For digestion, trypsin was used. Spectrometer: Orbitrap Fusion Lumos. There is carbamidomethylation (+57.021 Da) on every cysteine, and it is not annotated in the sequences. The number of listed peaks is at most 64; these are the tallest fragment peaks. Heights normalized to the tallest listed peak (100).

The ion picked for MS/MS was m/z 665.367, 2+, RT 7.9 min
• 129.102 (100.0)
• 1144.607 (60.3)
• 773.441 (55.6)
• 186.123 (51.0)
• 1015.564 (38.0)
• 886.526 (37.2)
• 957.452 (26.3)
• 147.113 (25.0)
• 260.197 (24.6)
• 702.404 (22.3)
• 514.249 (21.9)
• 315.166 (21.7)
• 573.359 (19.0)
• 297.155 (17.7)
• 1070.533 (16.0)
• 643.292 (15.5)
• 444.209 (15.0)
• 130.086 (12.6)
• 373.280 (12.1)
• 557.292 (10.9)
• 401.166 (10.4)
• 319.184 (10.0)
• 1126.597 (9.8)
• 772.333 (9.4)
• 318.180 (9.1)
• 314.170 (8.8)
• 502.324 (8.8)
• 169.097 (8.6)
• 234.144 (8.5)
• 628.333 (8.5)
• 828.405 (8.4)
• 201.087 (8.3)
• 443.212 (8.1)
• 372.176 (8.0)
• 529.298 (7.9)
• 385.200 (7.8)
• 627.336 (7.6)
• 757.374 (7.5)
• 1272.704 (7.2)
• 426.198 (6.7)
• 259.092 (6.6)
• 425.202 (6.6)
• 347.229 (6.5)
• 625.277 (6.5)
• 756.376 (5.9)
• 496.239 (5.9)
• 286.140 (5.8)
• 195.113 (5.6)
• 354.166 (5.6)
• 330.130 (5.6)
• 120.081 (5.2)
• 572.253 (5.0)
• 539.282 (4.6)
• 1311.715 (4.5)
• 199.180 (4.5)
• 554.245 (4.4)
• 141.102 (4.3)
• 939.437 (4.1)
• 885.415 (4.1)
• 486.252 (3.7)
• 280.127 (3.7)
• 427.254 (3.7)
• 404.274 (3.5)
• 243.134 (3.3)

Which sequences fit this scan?
GKEELAEAEIIK (confidence 99%)

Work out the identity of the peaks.
147.113 [y1]; 260.197 [y2]; 373.280 [y3]; 502.324 [y4]; 573.359 [y5]; 702.404 [y6]; 773.441 [y7]; 886.526 [y8]; 1015.564 [y9]; 1144.607 [y10]; 1272.704 [y11]; 186.123 [b2]; 315.166 [b3]; 444.209 [b4]; 557.292 [b5]; 628.333 [b6]; 757.374 [b7]; 828.405 [b8]; 957.452 [b9]; 1070.533 [b10]; 129.102 [y1-H2O]; 130.086 [y1-NH3]; 1126.597 [y10-H2O]; 169.097 [b2-NH3]; 297.155 [b3-H2O]; 426.198 [b4-H2O]; 539.282 [b5-H2O]; 939.437 [b9-H2O]; 529.298 [a5]; 201.087 [int(AE)]; 243.134 [int(EL)]; 259.092 [int(EE)]; 314.170 [int(ELA)]; 330.130 [int(EAE)]; 354.166 [int(EEL-H2O)]; 372.176 [int(EEL)]; 401.166 [int(AEAE)]; 427.254 [int(AEII)]; 443.212 [int(EELA)]

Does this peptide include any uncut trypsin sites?
Yes, 1: after K2.

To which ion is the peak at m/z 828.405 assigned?
The signal at m/z 828.405 corresponds to b8, namely the first 8 residues (GKEELAEA), charge 1+.

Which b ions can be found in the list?
b2, b3, b4, b5, b6, b7, b8, b9 and b10.